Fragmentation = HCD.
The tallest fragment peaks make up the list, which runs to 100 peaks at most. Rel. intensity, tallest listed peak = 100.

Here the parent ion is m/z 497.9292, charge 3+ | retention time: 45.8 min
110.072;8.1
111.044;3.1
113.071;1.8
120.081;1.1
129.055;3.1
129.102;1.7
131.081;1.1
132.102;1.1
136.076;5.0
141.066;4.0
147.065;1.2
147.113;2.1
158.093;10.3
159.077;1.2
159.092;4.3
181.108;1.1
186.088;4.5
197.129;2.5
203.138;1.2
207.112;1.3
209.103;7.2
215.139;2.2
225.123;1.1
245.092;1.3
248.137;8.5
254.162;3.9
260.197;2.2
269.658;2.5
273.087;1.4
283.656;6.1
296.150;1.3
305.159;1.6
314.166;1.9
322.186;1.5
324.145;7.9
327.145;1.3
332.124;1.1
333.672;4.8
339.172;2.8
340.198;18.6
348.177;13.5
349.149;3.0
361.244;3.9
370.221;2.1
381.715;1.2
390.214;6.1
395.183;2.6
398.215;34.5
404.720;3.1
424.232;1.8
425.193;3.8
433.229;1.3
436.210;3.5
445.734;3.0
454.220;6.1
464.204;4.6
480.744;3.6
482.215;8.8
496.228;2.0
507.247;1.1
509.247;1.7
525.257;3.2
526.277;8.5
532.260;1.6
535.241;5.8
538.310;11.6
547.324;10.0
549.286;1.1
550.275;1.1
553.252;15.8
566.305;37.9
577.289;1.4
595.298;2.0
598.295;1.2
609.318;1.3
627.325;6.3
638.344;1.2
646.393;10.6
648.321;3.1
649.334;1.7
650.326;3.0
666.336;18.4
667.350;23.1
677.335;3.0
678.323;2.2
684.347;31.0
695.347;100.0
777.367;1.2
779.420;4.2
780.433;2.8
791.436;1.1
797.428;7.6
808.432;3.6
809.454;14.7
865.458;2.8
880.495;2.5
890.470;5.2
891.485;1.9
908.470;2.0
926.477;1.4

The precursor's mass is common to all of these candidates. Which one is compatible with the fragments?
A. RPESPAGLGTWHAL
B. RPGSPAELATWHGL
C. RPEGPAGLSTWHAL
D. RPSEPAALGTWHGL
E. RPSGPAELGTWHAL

It's E: RPSGPAELGTWHAL. Matches (b and y ions) = 15 for A, 13 for B, 9 for C, 2 for D and 20 for E.

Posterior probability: 0.99
Annotated peaks: 110.072 is imm(H) | 131.081 is int GT-CO | 132.102 is y1 | 141.066 is int GT-H2O | 159.077 is int GT | 159.092 is imm(W) | 181.108 is int HA-CO | 203.138 is y2 | 209.103 is int HA | 248.137 is b5++ | 254.162 is b2 | 283.656 is b6++ | 296.150 is int WH-CO | 305.159 is y5-H2O++ | 314.166 is y5++ | 322.186 is y3-H2O | 324.145 is int WH | 333.672 is y6-H2O++ | 339.172 is b7-H2O++ | 340.198 is y3 | 348.177 is b7++ | 370.221 is a4 | 390.214 is y7-H2O++ | 395.183 is int WHA | 398.215 is b4 | 404.720 is b8++ | 425.193 is int TWH | 433.229 is b9++ | 482.215 is int GTWH | 496.228 is int TWHA | 526.277 is y4 | 538.310 is a6 | 566.305 is b6 | 609.318 is y5-H2O | 627.325 is y5 | 666.336 is y6-H2O | 667.350 is a7 | 677.335 is b7-H2O | 678.323 is b7-NH3 | 684.347 is y6 | 695.347 is b7 | 779.420 is y7-H2O | 780.433 is a8 | 797.428 is y7 | 808.432 is b8 | 865.458 is b9 | 908.470 is y8-H2O | 926.477 is y8